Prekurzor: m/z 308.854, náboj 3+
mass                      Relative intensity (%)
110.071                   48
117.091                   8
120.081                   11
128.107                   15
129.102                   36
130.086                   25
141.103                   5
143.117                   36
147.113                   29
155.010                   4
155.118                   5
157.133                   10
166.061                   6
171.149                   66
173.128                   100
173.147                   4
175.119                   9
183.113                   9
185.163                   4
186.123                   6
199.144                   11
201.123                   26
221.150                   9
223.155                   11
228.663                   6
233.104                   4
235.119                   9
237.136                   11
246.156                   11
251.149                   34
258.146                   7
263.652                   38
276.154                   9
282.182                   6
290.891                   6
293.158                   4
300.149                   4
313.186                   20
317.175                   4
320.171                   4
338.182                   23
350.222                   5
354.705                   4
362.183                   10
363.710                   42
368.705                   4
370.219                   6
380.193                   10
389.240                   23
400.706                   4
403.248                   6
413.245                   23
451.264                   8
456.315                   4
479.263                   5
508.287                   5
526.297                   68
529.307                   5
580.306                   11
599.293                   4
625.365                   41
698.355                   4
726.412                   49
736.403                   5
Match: VVTVHLEK
Certainty: very high, 99%
Intensity explained: 77%
Cleavages seen: 7 of 7
Assignments: 110.071 -> Imm-H, 129.102 -> y1-H2O, 130.086 -> y1-NH3, 147.113 -> y1, 171.149 -> a2, 173.128 -> internal VT-CO, 183.113 -> internal VT-H2O, 199.144 -> b2, 201.123 -> internal VT, 223.155 -> internal HL-CO, 237.136 -> internal VH, 251.149 -> internal HL, 258.146 -> y2-H2O, 263.652 -> y4++, 276.154 -> y2, 282.182 -> b3-H2O, 313.186 -> y5++, 320.171 -> internal TVH-H2O, 338.182 -> internal TVH, 354.705 -> y6-H2O++, 362.183 -> internal HLE-H2O, 363.710 -> y6++, 380.193 -> internal HLE, 389.240 -> y3, 413.245 -> y7++, 451.264 -> internal TVHL, 479.263 -> internal VHLE, 508.287 -> y4-H2O, 526.297 -> y4, 625.365 -> y5, 726.412 -> y6

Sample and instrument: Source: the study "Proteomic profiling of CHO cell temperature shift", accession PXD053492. This one is from Cricetulus griseus. Sample conditions: strain: CHO-K1 (monoclonal antibody producing); material: cells; medium: SFM-II; treatment: 37 °C (no shift). The protease here was trypsin. Instrument = Orbitrap Eclipse; fragmentation = HCD.